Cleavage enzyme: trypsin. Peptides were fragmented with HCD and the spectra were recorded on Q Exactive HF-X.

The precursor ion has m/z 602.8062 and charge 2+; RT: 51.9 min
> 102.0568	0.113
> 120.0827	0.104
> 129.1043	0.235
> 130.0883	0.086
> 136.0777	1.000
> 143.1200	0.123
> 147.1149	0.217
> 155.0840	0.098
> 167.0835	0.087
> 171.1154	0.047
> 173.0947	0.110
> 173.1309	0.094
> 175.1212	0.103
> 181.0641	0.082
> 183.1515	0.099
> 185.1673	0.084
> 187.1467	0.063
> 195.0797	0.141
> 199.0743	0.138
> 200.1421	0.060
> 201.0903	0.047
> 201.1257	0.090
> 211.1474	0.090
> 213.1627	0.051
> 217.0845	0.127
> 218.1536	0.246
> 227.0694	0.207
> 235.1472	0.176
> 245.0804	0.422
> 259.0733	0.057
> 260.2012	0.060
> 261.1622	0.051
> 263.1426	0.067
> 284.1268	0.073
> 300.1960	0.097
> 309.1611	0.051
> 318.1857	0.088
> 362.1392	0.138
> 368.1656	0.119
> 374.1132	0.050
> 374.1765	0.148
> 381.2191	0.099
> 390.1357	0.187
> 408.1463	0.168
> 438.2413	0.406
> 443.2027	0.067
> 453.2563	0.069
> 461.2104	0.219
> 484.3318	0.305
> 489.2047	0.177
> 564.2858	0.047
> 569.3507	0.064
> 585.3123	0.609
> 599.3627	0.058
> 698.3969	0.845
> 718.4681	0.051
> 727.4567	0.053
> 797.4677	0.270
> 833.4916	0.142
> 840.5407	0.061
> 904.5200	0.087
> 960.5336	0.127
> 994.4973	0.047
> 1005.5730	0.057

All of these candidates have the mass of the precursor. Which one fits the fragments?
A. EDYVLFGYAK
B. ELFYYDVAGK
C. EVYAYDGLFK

The answer is EDYVLFGYAK, option A.

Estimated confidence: very strong, 99%
What each peak is: y(1) (147.1149); y(2) (218.1536); y(3) (381.2191); y(4) (438.2413); y(5) (585.3123); y(6) (698.3969); y(7) (797.4677); y(8) (960.5336); b(2) (245.0804); b(3) (408.1463); y(1)-H2O (129.1043); y(1)-NH3 (130.0883); y(2)-H2O (200.1421); y(2)-NH3 (201.1257); b(2)-H2O (227.0694); b(3)-H2O (390.1357); b(4)-H2O (489.2047); a(1) (102.0568); a(2) (217.0845); internal VL-CO (185.1673); internal VL (213.1627); internal YV-CO (235.1472); internal LF (261.1622); internal YV (263.1426); internal LFG (318.1857); internal FGY (368.1656); F immonium (120.0827); Y immonium (136.0777)